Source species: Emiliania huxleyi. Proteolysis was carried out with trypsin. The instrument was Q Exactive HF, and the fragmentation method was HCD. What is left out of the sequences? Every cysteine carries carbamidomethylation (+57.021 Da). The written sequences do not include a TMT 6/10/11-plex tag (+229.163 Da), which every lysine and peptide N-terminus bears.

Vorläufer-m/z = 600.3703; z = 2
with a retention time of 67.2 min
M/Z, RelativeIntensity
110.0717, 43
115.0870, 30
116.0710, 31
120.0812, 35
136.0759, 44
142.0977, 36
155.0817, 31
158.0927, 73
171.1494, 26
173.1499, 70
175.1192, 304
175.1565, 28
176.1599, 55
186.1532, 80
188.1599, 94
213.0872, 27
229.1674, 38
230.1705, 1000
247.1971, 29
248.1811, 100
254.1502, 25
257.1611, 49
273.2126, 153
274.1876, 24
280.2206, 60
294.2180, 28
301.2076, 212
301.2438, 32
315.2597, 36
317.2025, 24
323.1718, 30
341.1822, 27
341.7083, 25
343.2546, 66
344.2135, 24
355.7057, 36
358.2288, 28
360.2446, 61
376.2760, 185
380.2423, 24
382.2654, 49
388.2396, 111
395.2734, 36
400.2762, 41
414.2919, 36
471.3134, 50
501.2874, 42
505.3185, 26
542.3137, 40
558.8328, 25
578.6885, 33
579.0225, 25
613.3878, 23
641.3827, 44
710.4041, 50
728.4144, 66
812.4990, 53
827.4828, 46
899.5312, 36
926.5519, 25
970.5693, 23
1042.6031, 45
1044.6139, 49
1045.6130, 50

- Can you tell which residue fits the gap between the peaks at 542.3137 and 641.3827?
  The match is valine (V): gap 99.0690, residue mass 99.0684.

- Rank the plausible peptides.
  - ASPGVSVVVR - very strong, 99%

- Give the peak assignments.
  y1-NH3 158.09; y1 175.12; cleaved tag 230.17; int PGV 254.15; y2-NH3 257.16; a1 273.21; y2 274.19; b1 301.21; int SPGV 341.18; y7^2 358.23; a2 360.24; b2 388.24; b4 542.31; a5 613.39; b5 641.38; b6-H2O 710.40; b6 728.41; y8 812.50; b7 827.48; y9 899.53; b8 926.55

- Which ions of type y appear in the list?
  y1, y2, y7, y8 and y9.

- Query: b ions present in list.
  b1, b2, b4, b5, b6, b7 and b8.